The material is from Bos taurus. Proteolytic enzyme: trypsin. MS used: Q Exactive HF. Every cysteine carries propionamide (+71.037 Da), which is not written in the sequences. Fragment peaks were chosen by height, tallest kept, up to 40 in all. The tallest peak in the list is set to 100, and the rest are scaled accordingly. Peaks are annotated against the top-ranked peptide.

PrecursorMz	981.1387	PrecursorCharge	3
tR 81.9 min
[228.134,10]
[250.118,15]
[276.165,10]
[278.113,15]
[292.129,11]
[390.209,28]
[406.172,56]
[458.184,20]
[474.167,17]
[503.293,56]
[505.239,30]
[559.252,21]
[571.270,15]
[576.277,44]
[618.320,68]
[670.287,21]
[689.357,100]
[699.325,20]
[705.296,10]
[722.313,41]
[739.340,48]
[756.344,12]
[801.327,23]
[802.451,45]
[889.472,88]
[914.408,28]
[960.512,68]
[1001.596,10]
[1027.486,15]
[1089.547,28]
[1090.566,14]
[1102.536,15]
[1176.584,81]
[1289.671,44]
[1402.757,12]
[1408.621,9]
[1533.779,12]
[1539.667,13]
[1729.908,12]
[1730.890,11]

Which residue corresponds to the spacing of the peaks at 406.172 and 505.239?
They sit 99.067 apart, and that matches valine (V) (residue mass 99.068).

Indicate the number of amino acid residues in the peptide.
The peptide has 26 residues.

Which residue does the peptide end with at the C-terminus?
R = arginine.

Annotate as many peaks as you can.
y6 689.36 | y8 889.47 | y11 1176.58 | y5 618.32 | y9 960.51 | b3 406.17 | y4 503.29 | b6 739.34 | y12 1289.67 | b5 576.28 | b6-NH3 722.31 | b4 505.24 | y3 390.21 | y10 1089.55 | b5-NH3 559.25 | int. PDCSPV 670.29 | int. PDCS 474.17 | a2 250.12 | b2 278.11 | b13 1539.67 | y16 1729.91 | y13 1402.76 | y14 1533.78 | int. YQ 292.13 | int. QV 228.13 | y2 276.17 | b12 1408.62

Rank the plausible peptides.
- NYQVAYPDCSPVMILSEASLADLNTR 0.99

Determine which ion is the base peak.
The ion y6 gives the peak at m/z 689.357; it corresponds to the last 6 residues (ADLNTR), charge 1+.

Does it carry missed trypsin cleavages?
Missed sites: 0.

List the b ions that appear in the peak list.
b2, b3, b4, b5, b6, b12 and b13.

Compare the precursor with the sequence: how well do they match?
-1.9 ppm, based on a calculated m/z of 981.1405.